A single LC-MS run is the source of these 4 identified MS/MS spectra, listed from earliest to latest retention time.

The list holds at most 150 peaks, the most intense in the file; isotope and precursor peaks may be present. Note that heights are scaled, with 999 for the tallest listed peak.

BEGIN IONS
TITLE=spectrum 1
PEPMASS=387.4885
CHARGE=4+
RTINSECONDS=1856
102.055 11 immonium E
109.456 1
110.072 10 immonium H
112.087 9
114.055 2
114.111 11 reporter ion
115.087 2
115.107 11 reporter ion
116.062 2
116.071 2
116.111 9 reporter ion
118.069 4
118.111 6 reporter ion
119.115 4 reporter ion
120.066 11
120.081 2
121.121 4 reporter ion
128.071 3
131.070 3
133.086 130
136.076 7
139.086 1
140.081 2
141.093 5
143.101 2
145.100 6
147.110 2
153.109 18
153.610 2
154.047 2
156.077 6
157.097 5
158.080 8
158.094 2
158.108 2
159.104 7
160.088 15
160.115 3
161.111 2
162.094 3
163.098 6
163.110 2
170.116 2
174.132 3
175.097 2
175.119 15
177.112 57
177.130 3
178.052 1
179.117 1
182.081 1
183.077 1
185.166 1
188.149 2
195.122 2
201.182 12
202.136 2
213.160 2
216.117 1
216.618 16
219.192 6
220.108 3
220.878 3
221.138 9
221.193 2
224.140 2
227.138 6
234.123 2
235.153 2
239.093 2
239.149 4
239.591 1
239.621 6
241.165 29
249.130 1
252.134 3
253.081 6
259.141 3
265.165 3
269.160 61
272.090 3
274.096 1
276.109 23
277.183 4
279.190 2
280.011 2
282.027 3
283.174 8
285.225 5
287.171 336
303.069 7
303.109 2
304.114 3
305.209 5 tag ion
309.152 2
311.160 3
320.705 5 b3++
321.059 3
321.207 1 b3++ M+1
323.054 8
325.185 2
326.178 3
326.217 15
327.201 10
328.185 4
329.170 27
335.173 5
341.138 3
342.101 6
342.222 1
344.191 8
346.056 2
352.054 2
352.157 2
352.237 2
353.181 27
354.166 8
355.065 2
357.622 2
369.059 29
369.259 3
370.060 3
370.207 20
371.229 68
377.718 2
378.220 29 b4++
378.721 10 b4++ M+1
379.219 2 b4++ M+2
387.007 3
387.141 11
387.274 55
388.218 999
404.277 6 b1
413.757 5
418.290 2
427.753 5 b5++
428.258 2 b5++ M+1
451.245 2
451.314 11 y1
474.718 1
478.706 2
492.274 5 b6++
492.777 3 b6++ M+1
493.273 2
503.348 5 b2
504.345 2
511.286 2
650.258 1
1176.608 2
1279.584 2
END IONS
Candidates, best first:
* (itraq8)-VVHDVELK(itraq8), 90%
Modifications: an iTRAQ 8-plex tag on the N-terminus and an iTRAQ 8-plex tag on K8
Matched intensity: 6%
Backbone bonds with an ion: 7 of 7
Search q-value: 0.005
Residues the ladder does not order: none

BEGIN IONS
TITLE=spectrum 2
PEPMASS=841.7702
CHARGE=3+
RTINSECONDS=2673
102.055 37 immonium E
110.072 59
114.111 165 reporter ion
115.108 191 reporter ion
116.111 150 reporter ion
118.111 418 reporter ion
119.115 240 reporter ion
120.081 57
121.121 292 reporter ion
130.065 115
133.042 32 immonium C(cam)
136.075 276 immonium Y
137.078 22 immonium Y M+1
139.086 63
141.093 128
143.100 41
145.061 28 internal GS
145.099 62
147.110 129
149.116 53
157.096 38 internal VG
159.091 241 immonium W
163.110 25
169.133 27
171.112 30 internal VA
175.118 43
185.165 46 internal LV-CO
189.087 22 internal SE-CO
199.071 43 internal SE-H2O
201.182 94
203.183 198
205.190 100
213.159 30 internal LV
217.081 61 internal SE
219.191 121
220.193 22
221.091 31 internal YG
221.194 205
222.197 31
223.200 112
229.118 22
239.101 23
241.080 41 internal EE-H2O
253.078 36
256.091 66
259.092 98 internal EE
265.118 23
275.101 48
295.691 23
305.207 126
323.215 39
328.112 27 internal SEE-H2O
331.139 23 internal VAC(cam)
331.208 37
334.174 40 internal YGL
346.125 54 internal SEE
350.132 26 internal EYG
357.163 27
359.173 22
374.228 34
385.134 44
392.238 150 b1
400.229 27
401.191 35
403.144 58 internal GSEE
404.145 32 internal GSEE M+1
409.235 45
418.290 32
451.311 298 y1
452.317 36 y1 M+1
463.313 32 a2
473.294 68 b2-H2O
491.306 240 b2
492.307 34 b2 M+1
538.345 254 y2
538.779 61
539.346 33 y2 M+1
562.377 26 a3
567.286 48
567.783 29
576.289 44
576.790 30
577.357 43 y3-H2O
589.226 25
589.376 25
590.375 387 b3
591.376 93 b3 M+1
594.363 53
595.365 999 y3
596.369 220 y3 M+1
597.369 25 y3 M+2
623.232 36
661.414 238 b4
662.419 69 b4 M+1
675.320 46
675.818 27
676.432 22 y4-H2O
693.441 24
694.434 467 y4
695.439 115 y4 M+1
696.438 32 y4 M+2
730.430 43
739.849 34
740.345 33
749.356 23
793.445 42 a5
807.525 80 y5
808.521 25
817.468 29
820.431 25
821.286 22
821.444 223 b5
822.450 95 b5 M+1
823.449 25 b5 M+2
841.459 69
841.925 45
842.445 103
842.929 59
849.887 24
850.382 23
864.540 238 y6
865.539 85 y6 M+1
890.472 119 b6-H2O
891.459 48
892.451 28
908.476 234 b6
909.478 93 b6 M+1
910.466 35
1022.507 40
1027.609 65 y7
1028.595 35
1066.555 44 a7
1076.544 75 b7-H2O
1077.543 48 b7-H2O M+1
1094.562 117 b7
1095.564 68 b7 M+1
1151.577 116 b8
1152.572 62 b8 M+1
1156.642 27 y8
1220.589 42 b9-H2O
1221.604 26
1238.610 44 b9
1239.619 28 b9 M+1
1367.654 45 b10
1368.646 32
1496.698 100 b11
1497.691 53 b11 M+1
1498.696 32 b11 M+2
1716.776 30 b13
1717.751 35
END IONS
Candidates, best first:
* (itraq8)-SVVAC(cam)SWGSEEYGLVGSK(itraq8), 99%
Modifications: an iTRAQ 8-plex tag on the N-terminus, carbamidomethylation on C5 and an iTRAQ 8-plex tag on K18
Matched intensity: 71%
Backbone bonds with an ion: 17 of 17
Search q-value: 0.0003
Protein's organism: Penaeus vannamei
Residues the ladder does not order: none

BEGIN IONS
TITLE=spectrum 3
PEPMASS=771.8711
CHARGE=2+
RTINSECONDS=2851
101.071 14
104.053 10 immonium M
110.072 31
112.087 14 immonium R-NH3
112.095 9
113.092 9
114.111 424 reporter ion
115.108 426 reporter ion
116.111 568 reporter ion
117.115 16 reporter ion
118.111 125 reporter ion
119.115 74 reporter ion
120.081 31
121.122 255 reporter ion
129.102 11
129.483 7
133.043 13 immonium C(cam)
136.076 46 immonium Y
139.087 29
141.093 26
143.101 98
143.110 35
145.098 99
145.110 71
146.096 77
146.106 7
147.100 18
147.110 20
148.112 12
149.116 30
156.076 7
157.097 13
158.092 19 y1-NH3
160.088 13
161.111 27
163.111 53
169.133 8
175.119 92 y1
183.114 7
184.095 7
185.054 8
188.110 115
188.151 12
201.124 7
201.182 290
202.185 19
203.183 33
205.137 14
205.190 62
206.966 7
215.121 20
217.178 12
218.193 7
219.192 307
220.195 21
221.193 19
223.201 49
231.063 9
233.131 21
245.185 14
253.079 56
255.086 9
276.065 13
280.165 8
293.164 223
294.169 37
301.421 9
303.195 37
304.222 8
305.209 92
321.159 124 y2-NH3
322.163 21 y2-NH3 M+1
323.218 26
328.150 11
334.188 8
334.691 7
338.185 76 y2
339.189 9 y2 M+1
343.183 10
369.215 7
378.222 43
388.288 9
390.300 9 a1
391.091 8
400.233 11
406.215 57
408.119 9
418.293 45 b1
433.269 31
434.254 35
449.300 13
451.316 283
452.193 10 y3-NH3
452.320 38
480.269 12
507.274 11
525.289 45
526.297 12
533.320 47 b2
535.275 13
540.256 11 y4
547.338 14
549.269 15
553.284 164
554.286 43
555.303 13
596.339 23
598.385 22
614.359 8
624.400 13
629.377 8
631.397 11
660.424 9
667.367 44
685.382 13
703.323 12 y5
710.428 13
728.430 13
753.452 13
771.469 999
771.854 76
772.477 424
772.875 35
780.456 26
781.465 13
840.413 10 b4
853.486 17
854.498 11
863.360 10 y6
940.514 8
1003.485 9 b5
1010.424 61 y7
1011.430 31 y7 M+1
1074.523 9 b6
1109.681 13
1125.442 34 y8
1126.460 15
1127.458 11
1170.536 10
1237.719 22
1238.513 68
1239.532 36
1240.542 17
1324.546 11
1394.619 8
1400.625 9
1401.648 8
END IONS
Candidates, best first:
* (itraq8)-LDFC(cam)YAMYR, 99%
Modifications: an iTRAQ 8-plex tag on the N-terminus and carbamidomethylation on C4
Matched intensity: 33%
Backbone bonds with an ion: 8 of 8
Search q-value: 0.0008
Protein's organism: Penaeus vannamei
Residues the ladder does not order: none

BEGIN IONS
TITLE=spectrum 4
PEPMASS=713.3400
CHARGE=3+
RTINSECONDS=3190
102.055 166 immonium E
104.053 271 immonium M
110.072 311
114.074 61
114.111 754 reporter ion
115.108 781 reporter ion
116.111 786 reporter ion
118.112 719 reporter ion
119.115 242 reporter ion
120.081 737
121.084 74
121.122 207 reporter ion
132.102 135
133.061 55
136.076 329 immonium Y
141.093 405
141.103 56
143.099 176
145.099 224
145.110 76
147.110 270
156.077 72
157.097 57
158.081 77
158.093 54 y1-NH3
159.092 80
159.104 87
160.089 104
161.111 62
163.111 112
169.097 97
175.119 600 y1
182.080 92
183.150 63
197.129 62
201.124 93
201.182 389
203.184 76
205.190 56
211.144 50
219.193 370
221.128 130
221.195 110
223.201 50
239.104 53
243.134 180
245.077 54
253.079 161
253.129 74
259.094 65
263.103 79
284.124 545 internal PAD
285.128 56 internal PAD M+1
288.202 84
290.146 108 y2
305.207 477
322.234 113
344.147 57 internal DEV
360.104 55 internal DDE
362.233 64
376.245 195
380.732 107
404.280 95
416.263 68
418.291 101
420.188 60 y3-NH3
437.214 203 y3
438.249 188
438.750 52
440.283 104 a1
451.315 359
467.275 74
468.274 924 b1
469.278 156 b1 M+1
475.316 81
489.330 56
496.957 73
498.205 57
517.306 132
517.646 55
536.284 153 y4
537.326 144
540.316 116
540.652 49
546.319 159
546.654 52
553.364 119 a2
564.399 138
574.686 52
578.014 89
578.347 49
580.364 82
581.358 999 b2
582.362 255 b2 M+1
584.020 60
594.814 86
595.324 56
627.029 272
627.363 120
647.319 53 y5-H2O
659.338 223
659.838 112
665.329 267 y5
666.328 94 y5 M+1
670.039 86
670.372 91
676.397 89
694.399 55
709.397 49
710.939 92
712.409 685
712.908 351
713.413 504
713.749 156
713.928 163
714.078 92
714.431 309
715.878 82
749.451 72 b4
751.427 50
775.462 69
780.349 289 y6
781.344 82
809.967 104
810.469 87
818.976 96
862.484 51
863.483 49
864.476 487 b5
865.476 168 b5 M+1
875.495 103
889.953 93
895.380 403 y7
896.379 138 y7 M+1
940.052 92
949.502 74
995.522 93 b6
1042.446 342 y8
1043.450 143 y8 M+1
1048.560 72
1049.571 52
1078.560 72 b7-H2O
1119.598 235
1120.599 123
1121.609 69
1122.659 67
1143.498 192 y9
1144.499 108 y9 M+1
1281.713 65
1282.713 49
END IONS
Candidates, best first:
* (itraq8)-YIPADMTFDDEVFDR, 99%
Modifications: an iTRAQ 8-plex tag on the N-terminus
Matched intensity: 45%
Backbone bonds with an ion: 13 of 14
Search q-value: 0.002
Protein's organism: Penaeus vannamei
Residues the ladder does not order: P3-A4

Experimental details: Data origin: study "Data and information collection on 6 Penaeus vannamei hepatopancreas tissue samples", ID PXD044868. Sample organism: Penaeus vannamei. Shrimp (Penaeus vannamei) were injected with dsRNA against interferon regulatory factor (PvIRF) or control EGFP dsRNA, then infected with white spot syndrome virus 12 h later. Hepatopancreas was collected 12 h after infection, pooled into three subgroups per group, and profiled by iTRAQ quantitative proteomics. Digestion protease: trypsin. Instrument of acquisition: Q Exactive HF.